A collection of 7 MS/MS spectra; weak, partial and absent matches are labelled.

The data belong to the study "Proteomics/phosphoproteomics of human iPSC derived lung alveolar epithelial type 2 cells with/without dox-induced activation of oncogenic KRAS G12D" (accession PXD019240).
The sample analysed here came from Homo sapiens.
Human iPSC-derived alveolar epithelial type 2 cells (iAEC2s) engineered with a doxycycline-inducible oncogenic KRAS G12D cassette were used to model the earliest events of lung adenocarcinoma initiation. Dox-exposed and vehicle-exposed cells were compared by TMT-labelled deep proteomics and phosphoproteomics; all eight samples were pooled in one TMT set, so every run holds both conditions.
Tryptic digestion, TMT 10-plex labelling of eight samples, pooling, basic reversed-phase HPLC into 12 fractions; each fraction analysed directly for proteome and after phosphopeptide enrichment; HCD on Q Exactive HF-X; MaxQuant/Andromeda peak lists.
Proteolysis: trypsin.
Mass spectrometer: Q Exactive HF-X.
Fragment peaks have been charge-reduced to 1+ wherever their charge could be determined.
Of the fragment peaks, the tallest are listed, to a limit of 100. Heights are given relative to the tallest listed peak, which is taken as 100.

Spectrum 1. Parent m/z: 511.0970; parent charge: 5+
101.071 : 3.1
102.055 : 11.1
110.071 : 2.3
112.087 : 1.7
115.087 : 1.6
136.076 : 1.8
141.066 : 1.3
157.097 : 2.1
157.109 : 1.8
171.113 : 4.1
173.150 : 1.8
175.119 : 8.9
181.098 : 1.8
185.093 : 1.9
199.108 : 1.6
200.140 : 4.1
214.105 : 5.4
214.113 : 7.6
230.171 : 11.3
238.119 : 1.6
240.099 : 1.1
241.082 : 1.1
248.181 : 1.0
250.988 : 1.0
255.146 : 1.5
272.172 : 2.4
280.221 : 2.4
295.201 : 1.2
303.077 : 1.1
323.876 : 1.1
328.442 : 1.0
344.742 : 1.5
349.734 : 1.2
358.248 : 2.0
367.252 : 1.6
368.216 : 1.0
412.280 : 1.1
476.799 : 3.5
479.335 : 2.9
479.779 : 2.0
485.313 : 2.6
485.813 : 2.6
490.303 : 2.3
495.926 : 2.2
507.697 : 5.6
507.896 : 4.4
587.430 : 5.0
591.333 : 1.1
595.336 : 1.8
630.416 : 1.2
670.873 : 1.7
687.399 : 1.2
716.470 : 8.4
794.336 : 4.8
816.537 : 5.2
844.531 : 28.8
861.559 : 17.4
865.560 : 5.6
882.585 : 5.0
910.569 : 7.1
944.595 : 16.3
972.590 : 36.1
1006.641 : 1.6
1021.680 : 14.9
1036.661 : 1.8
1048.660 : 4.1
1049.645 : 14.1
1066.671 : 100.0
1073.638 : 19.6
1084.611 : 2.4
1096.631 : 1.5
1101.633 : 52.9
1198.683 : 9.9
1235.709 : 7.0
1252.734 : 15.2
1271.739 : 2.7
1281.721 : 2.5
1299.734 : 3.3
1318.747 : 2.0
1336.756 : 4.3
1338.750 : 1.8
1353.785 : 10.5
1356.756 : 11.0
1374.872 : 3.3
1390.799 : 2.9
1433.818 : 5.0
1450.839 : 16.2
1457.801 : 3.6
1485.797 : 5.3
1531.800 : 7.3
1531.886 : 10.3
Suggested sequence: (+229.16)-K(+229.16)Q(+0.98)QQEPTGEPSPK(+229.16)RPR, probability 60%; else (+229.16)-K(+229.16)QQ(+0.98)QEPTGEPSPK(+229.16)RPR, probability 35%
These differ only in where the modification sits.
Assigned peaks (best match):
  101.07 imm. Q
  102.06 imm. E
  112.09 imm. R-NH3
  157.10 PS-CO internal
  157.11 y1-H2O
  171.11 PT-CO internal
  175.12 y1
  181.10 PT-H2O internal
  185.09 PS internal
  199.11 PT internal
  230.17 tag ion
  255.15 y2-NH3
  272.17 y2
  323.88 y6+++
  349.73 b2-H2O++
  476.80 y6-NH3++
  485.31 y6++
  485.81 y6++ 13C
  507.70 p-NH3^5
  507.90 p-NH3^5 13C
  587.43 b1
  591.33 b6-NH3++
  716.47 b2
  816.54 a3
  844.53 b3
  865.56 y5-NH3
  882.59 y5
  944.60 a4
  972.59 b4
  1048.66 y7-H2O
  1049.65 y7-NH3
  1066.67 y7
  1073.64 a5
  1084.61 b5-NH3
  1101.63 b5
  1198.68 b6
  1235.71 y9-NH3
  1252.73 y9
  1271.74 a7
  1281.72 b7-H2O
  1299.73 b7
  1336.76 y10-NH3
  1338.75 b8-H2O
  1353.79 y10
  1356.76 b8
  1433.82 y11-NH3
  1450.84 y11
  1457.80 a9
  1485.80 b9

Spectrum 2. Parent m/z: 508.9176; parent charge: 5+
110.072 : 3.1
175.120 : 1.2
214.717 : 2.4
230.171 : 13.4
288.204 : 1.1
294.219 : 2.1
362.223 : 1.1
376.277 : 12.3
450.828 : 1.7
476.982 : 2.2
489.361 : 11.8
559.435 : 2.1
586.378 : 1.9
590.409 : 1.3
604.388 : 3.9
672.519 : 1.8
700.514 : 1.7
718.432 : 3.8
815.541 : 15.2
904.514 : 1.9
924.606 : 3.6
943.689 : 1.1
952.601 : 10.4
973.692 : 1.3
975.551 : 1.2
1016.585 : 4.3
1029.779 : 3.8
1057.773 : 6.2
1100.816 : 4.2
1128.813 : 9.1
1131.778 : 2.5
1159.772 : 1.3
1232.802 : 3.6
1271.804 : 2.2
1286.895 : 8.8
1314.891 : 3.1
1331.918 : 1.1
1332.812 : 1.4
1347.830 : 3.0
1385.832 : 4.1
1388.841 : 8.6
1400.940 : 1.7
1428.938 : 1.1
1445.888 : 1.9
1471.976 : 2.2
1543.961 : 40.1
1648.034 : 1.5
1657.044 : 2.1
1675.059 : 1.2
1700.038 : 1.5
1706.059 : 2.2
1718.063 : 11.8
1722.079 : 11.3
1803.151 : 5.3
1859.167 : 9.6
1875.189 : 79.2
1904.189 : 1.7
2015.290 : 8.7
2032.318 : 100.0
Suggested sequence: (+229.16)-IK(+229.16)DHIQN(+0.98)GK(+229.16)LDLTK(+229.16), probability 60%
Assigned peaks:
  110.07 imm. H
  230.17 tag ion
  376.28 y1
  590.41 y3
  672.52 a2
  700.51 b2
  815.54 b3
  924.61 a4
  952.60 b4
  1232.80 y7
  1347.83 y8

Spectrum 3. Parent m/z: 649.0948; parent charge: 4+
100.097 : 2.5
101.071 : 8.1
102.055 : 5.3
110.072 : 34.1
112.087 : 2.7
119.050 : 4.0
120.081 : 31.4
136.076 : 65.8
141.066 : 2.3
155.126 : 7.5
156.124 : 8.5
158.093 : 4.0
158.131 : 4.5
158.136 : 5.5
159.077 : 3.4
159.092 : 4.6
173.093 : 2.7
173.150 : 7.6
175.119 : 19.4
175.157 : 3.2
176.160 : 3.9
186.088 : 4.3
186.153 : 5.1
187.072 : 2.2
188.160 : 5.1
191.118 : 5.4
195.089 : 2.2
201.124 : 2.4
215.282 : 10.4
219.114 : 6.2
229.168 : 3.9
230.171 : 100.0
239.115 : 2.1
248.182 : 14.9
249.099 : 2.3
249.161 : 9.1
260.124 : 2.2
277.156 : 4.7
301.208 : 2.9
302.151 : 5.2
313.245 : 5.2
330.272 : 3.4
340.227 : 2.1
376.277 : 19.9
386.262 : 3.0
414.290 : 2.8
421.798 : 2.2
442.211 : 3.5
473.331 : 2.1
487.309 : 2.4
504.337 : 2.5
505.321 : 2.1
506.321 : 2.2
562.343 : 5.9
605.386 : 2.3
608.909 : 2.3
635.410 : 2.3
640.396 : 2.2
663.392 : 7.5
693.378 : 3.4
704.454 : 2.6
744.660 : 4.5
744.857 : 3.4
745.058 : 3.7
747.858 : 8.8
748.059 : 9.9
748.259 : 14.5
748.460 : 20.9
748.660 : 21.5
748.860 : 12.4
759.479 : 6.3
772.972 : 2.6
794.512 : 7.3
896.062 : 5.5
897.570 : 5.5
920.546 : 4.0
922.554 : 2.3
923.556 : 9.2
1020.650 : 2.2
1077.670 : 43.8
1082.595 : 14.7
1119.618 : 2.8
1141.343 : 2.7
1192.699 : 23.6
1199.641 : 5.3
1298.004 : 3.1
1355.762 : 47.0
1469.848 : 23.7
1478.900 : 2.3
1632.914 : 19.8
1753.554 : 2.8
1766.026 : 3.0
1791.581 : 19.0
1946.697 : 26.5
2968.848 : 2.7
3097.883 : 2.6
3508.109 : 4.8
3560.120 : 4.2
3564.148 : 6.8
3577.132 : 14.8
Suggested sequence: FATASADGQIYIYDGK(+229.16)TGEK(+229.16), probability 90%
Assigned peaks:
  101.07 imm. Q
  102.06 imm. E
  120.08 imm. F
  136.08 imm. Y
  191.12 a2
  219.11 b2
  230.17 tag ion
  260.12 TAS internal
  302.15 b3-H2O
  376.28 y1
  487.31 y2-H2O
  505.32 y2
  562.34 y3
  663.39 y4
  693.38 YDGK(+229.16) internal
  1020.65 y5
  1077.67 y6
  1192.70 y7
  1355.76 y8

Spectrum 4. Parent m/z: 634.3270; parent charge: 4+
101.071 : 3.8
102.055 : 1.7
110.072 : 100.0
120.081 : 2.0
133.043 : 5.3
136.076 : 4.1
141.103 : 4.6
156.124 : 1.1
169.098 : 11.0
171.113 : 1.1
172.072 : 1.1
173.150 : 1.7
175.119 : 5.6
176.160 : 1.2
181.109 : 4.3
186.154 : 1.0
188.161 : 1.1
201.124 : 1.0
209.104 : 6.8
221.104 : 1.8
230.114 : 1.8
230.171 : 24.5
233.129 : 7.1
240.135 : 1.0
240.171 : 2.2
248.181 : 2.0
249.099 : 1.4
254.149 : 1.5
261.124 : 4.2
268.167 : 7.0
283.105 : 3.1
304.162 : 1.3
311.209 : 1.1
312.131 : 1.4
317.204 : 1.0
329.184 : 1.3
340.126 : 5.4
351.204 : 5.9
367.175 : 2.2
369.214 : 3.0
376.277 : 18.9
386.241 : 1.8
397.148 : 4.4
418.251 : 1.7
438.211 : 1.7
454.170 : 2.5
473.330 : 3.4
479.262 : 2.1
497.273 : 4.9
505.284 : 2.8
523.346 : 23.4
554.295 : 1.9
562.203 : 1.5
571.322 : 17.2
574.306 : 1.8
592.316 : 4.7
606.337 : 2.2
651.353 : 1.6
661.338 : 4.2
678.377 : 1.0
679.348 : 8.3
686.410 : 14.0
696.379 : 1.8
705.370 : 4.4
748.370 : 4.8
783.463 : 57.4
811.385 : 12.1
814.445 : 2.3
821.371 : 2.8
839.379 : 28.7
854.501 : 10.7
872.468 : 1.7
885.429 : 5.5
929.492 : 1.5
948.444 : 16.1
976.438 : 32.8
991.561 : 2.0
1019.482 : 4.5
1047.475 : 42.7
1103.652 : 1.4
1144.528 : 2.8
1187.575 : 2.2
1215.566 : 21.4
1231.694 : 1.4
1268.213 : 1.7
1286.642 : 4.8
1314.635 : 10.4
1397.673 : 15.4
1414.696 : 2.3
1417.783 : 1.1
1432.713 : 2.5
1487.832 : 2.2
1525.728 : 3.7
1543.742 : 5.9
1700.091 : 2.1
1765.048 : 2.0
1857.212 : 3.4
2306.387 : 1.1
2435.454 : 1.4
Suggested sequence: (+229.16)-STSSSC(+57.02)HAPAVTQHAPYFK(+229.16), probability 99%
Assigned peaks:
  101.07 imm. Q
  110.07 imm. H
  120.08 imm. F
  133.04 imm. C(cam)
  136.08 imm. Y
  141.10 AP-CO internal
  169.10 AP internal
  171.11 AV internal
  181.11 HA-CO internal
  201.12 VT internal
  209.10 HA internal
  230.11 TQ internal
  230.17 tag ion
  233.13 PY-CO internal
  240.14 APA internal
  261.12 PY internal
  268.17 PAV internal
  317.20 b1
  329.18 VTQ internal
  367.18 TQH internal
  369.21 PAVT internal
  376.28 y1
  418.25 b2
  438.21 TQHA internal
  497.27 PAVTQ internal
  505.28 b3
  523.35 y2
  574.31 b4-H2O
  592.32 b4
  651.35 a5
  661.34 b5-H2O
  679.35 b5
  686.41 y3
  783.46 y4
  811.39 a6
  821.37 b6-H2O
  839.38 b6
  854.50 y5
  948.44 a7
  976.44 b7
  991.56 y6
  1019.48 a8
  1047.48 b8
  1144.53 b9
  1187.58 a10
  1215.57 b10
  1286.64 a11
  1314.64 b11
  1397.67 b12-H2O
  1487.83 y11
  1525.73 b13-H2O
  1543.74 b13

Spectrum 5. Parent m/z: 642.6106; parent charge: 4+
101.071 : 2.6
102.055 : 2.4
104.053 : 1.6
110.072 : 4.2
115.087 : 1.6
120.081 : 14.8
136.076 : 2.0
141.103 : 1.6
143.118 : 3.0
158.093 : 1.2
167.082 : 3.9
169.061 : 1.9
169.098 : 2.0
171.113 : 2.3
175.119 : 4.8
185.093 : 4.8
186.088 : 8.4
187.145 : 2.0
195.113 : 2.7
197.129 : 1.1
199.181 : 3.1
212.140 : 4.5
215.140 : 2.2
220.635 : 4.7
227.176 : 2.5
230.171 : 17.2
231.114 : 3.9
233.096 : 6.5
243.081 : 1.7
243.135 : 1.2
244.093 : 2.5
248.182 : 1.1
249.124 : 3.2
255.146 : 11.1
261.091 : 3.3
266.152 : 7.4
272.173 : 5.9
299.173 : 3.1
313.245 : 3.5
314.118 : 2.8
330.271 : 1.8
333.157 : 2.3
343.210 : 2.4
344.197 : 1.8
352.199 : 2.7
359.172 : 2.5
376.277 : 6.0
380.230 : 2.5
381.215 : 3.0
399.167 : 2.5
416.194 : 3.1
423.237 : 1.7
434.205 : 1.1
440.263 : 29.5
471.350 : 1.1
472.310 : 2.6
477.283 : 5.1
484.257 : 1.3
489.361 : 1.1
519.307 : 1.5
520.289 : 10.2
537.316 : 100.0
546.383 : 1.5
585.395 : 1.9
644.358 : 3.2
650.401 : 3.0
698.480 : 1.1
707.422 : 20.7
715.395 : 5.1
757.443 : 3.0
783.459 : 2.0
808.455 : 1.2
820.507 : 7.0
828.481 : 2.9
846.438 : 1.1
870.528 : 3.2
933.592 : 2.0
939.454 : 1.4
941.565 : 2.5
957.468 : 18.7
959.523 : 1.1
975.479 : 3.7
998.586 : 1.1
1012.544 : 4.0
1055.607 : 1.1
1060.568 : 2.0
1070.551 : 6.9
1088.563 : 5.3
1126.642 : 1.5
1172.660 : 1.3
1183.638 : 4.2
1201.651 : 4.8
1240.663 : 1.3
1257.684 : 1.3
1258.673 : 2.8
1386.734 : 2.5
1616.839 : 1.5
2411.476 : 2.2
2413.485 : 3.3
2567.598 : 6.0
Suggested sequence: EMAGDNK(+229.16)LLGQFTLIGIPPAPR, probability 99%
Assigned peaks:
  101.07 imm. Q
  102.06 a1
  104.05 imm. M
  120.08 imm. F
  141.10 PA-CO internal
  143.12 LG-CO internal
  158.09 y1-NH3
  169.10 PA internal
  171.11 LG internal
  175.12 y1
  186.09 GQ internal
  187.15 TL-CO internal
  195.11 PP internal
  197.13 TL-H2O internal
  199.18 LL-CO internal
  215.14 TL internal
  220.64 y4++
  227.18 LL internal
  230.17 tag ion
  231.11 FT-H2O internal
  233.10 a2
  243.08 b2-H2O
  244.09 AGD internal
  249.12 FT internal
  255.15 y2-NH3
  261.09 b2
  266.15 PPA internal
  272.17 y2
  299.17 LGQ internal
  314.12 b3-H2O
  333.16 GQF internal
  343.21 y3
  423.24 y4-NH3
  434.21 GQFT internal
  440.26 y4
  471.35 K(+229.16)L internal
  472.31 NK(+229.16) internal
  520.29 y5-NH3
  537.32 y5
  585.40 NK(+229.16)L internal
  644.36 GDNK(+229.16) internal
  650.40 y6
  698.48 NK(+229.16)LL internal
  707.42 y7
  820.51 y8
  933.59 y9
  957.47 b7-H2O
  959.52 b16++
  975.48 b7
  1060.57 a8
  1070.55 b8-H2O
  1088.56 b8
  1183.64 b9-H2O
  1201.65 b9
  1240.66 b10-H2O
  1258.67 b10
  1386.73 b11
  1616.84 b13-H2O

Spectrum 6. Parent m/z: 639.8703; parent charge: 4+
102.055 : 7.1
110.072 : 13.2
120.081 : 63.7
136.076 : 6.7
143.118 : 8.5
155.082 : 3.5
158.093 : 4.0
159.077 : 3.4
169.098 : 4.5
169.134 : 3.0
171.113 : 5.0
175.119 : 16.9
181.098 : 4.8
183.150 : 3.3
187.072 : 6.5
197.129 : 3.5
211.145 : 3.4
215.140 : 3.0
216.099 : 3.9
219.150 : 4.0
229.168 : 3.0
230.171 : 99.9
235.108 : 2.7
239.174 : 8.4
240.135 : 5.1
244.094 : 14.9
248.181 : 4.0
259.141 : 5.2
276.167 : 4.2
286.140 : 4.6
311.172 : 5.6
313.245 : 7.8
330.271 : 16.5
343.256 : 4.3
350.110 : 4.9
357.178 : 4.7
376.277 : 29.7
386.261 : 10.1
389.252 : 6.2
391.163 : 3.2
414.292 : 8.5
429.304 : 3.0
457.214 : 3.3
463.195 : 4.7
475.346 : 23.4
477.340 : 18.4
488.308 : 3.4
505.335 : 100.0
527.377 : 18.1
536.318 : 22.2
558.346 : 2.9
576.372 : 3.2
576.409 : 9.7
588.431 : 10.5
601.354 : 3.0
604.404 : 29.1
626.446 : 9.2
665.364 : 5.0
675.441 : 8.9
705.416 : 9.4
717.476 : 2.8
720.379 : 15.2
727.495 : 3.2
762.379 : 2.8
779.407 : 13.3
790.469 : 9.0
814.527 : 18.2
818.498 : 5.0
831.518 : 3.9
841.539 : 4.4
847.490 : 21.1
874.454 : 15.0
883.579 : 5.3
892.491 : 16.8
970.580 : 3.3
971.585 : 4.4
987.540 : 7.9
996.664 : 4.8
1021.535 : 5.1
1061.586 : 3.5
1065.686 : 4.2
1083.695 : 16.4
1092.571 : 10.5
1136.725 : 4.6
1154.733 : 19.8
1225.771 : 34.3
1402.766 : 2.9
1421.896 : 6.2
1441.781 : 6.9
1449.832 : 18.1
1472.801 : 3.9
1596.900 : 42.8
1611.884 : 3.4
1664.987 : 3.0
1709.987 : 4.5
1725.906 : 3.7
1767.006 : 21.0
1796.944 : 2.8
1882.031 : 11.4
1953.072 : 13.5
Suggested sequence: (+229.16)-KFVADGIFK(+229.16)AELNEFLTR, probability 80%; else K(+229.16)FVADGIFK(+229.16)AELNEFLTR, probability 15%
These differ only in where the modification sits.
Assigned peaks (best match):
  102.06 imm. E
  120.08 imm. F
  143.12 VA-CO internal
  158.09 y1-NH3
  159.08 AD-CO internal
  171.11 VA internal
  175.12 y1
  187.07 AD internal
  197.13 LT-H2O internal
  215.14 LT internal
  216.10 NE-CO internal
  230.17 tag ion
  244.09 NE internal
  259.14 y2-NH3
  276.17 y2
  286.14 VAD internal
  330.27 a1
  357.18 ELN internal
  389.25 y3
  391.16 NEF internal
  429.30 K(+229.16)A internal
  477.34 a2
  488.31 b2-NH3
  505.34 b2
  536.32 y4
  558.35 K(+229.16)AE internal
  576.37 FK(+229.16)A internal
  576.41 a3
  604.40 b3
  665.36 y5
  675.44 b4
  705.42 FK(+229.16)AE internal
  762.38 y6-NH3
  779.41 y6
  790.47 b5
  847.49 b6
  892.49 y7
  1021.54 y8
  1092.57 y9
  1449.83 y10
  1596.90 y11
  1664.99 b11
  1709.99 y12
  1767.01 y13
  1882.03 y14
  1953.07 y15

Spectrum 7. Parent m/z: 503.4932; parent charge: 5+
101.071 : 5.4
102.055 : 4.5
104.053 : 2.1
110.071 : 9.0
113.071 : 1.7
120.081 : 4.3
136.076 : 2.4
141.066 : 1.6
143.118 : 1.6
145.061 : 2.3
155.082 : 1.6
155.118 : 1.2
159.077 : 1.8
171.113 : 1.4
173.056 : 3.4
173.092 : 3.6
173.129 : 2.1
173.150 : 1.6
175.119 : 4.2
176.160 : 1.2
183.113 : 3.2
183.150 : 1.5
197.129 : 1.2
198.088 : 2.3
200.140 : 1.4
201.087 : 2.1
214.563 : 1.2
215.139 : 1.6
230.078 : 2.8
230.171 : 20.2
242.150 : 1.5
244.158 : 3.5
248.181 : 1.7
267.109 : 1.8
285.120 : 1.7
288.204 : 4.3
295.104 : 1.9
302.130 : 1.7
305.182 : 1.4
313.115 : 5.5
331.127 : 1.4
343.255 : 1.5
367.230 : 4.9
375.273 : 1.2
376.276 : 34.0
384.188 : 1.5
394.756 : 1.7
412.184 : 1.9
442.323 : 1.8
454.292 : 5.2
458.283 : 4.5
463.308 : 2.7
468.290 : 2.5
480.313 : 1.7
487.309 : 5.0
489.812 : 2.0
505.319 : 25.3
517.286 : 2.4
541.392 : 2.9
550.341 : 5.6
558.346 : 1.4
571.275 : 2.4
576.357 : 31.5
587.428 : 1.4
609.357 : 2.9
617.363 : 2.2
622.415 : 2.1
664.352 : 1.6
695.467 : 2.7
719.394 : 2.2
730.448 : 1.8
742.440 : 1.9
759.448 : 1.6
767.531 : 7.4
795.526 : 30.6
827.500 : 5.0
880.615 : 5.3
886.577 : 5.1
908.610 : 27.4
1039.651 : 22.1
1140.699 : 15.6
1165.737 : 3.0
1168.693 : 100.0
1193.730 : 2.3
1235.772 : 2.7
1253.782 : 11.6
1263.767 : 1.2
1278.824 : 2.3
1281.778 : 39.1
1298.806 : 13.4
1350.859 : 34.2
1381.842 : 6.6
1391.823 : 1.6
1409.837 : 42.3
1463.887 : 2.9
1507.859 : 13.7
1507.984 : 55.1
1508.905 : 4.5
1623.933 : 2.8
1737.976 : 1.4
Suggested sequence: (+229.16)-K(+229.16)AHLMEIQVN(+0.98)GGTVAEK(+229.16), probability 95%
Assigned peaks:
  101.07 imm. Q
  102.06 imm. E
  104.05 imm. M
  110.07 imm. H
  141.07 GT-H2O internal
  143.12 VA-CO internal
  145.06 N(+0.98)G-CO internal
  159.08 GT internal
  171.11 VA internal
  173.06 N(+0.98)G internal
  173.09 AE-CO internal
  201.09 AE internal
  230.08 N(+0.98)GG internal
  230.17 tag ion
  242.15 IQ internal
  244.16 y2-H2O++
  331.13 N(+0.98)GGT internal
  376.28 y1
  487.31 y2-H2O
  505.32 y2
  558.35 y3-H2O
  576.36 y3
  587.43 b1
  759.45 y5-NH3
  767.53 a3
  795.53 b3
  880.62 a4
  908.61 b4
  1039.65 b5
  1140.70 a6
  1168.69 b6
  1253.78 a7
  1263.77 b7-H2O
  1281.78 b7
  1381.84 a8
  1391.82 b8-H2O
  1409.84 b8
  1508.91 b9
  1623.93 b10
  1737.98 b12